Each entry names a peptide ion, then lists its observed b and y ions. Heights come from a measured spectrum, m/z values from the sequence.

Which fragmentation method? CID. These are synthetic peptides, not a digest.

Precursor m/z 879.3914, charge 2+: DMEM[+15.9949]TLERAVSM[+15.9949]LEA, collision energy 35
1642.749 [1] [y14]
1539.685 [3] [b13]
1511.708 [1] [y13]
1426.601 [9] [b12]
1382.665 [1] [y12]
1279.566 [6] [b11]
1235.630 [1] [y11]
1192.534 [47] [b10]
1134.582 [2] [y10]
1093.465 [5] [b9]
1022.428 [5] [b8]
1021.498 [3] [y9]
892.456 [3] [y8]
866.327 [3] [b7]
834.867 [100] [b14^2+]
821.878 [16] [y14^2+]
770.346 [38] [b13^2+]
756.358 [13] [y13^2+]
737.284 [3] [b6]
736.355 [2] [y7]
713.804 [31] [b12^2+]
665.317 [2] [y6]
640.286 [1] [b11^2+]
624.200 [1] [b5]
618.319 [1] [y11^2+]
596.770 [3] [b10^2+]
567.795 [1] [y10^2+]
566.249 [11] [y5]
547.236 [1] [b9^2+]
523.153 [1] [b4]
511.253 [1] [y9^2+]
479.217 [2] [y4]
376.117 [1] [b3]
332.182 [3] [y3]
247.075 [1] [b2]

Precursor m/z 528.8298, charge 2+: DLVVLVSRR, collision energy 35
941.625 [1] [y8]
882.541 [19] [b8]
828.541 [1] [y7]
729.473 [6] [y6]
726.440 [1] [b7]
639.408 [2] [b6]
630.405 [9] [y5]
540.339 [4] [b5]
517.320 [8] [y4]
471.316 [100] [y8^2+]
427.255 [10] [b4]
418.252 [5] [y3]
414.774 [10] [y7^2+]
365.240 [8] [y6^2+]
331.220 [1] [y2]
328.187 [19] [b3]
315.706 [3] [y5^2+]
259.164 [1] [y4^2+]
229.118 [18] [b2]
175.119 [10] [y1]

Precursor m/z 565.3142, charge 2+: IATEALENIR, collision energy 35
1016.537 [9] [y9]
955.509 [18] [b9]
945.500 [75] [y8]
844.452 [28] [y7]
842.425 [10] [b8]
728.383 [19] [b7]
715.410 [74] [y6]
644.373 [84] [y5]
599.340 [29] [b6]
531.289 [83] [y4]
508.772 [4] [y9^2+]
486.256 [37] [b5]
473.254 [100] [y8^2+]
422.730 [1] [y7^2+]
415.219 [17] [b4]
402.246 [43] [y3]
358.208 [1] [y6^2+]
288.203 [14] [y2]
286.176 [11] [b3]
185.128 [13] [b2]
175.119 [8] [y1]

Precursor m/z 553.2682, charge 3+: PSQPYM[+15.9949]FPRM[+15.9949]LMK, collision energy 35
1345.646 [1] [y10]
1267.560 [1] [b10]
1248.594 [1] [y9]
1120.524 [1] [b9]
1085.530 [1] [y8]
964.423 [1] [b8]
938.495 [1] [y7]
867.371 [1] [b7]
791.427 [2] [y6]
780.872 [36] [y12^2+]
756.346 [4] [b12^2+]
737.356 [25] [y11^2+]
720.302 [3] [b6]
694.374 [1] [y5]
690.826 [5] [b11^2+]
673.327 [100] [y10^2+]
634.284 [4] [b10^2+]
624.801 [4] [y9^2+]
573.267 [2] [b5]
538.273 [7] [y4]
469.751 [2] [y7^2+]
410.203 [1] [b4]
396.217 [2] [y6^2+]
391.237 [3] [y3]
313.151 [6] [b3]
278.153 [1] [y2]
269.640 [1] [y4^2+]
196.122 [1] [y3^2+]
185.092 [4] [b2]

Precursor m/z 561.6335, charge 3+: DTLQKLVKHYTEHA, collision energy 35
1225.669 [1] [y10]
1097.574 [1] [y9]
1063.626 [1] [b9]
984.490 [1] [y8]
926.567 [6] [b8]
885.421 [3] [y7]
798.472 [18] [b7]
797.423 [23] [b13^2+]
784.433 [4] [y13^2+]
757.326 [50] [y6]
733.909 [18] [y12^2+]
728.893 [16] [b12^2+]
699.404 [23] [b6]
677.367 [16] [y11^2+]
664.372 [6] [b11^2+]
620.267 [17] [y5]
613.848 [20] [b10^2+]
613.338 [20] [y10^2+]
586.320 [3] [b5]
549.291 [19] [y9^2+]
532.317 [100] [b9^2+]
492.749 [5] [y8^2+]
458.225 [6] [b4]
457.204 [7] [y4]
443.214 [7] [y7^2+]
379.167 [29] [y6^2+]
356.156 [3] [y3]
350.205 [3] [b6^2+]
330.166 [2] [b3]
229.106 [3] [y4^2+]
227.114 [16] [y2]
217.082 [8] [b2]
178.582 [1] [y3^2+]

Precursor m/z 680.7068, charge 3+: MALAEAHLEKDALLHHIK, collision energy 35
1524.865 [1] [y13]
1209.593 [6] [b11]
1203.684 [3] [y10]
1094.566 [2] [b10]
1074.642 [4] [y9]
966.471 [11] [b9]
946.547 [21] [y8]
862.976 [100] [y15^2+]
837.429 [12] [b8]
831.520 [17] [y7]
827.457 [38] [y14^2+]
822.432 [29] [b15^2+]
762.936 [30] [y13^2+]
760.483 [13] [y6]
753.903 [19] [b14^2+]
727.417 [33] [y12^2+]
724.345 [9] [b7]
697.361 [5] [b13^2+]
658.888 [52] [y11^2+]
647.399 [32] [y5]
640.819 [25] [b12^2+]
605.300 [41] [b11^2+]
602.346 [26] [y10^2+]
587.286 [26] [b6]
547.787 [9] [b10^2+]
534.315 [35] [y4]
516.249 [26] [b5]
419.218 [8] [b8^2+]
416.264 [9] [y7^2+]
397.256 [8] [y3]
387.206 [16] [b4]
324.203 [5] [y5^2+]
316.169 [18] [b3]
260.197 [12] [y2]
203.085 [5] [b2]
199.132 [3] [y3^2+]